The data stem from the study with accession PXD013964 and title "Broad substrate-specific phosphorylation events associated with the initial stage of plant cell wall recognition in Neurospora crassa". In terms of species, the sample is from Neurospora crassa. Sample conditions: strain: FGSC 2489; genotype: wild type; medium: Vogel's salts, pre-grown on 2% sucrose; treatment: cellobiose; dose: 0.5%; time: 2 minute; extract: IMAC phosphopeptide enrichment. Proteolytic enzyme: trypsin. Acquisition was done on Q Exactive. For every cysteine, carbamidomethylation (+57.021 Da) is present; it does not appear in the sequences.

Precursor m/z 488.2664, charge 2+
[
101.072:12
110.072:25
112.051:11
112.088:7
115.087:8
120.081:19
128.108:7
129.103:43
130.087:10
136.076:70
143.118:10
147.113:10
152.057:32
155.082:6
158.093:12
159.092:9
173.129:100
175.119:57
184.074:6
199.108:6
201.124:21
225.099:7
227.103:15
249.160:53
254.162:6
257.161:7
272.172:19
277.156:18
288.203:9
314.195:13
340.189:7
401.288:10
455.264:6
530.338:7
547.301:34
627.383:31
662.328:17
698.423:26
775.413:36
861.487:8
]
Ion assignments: 175.12 -> y1 +R | 547.30 -> y4 +SWV | 662.33 -> y5 +D | 775.41 -> y6 +L | 201.12 -> b2 +TV | 158.09 -> y1-NH3 | 257.16 -> y2-NH3 | 173.13 -> a2 | 112.09 -> imm. R-NH3 | 159.09 -> imm. W
Plausible peptides:
1) TVLDSWVR (prob. 99%)
Modified residues: none
Molecular formula: C44H70N12O13
Calculated monoisotopic mass: 974.5185 Da
Precursor mass error: -0.3 ppm
Matched intensity: 37%
Source protein: ATP synthase subunit 4, mitochondrial (atp-3, Q7SE71)
Position in protein: 185-192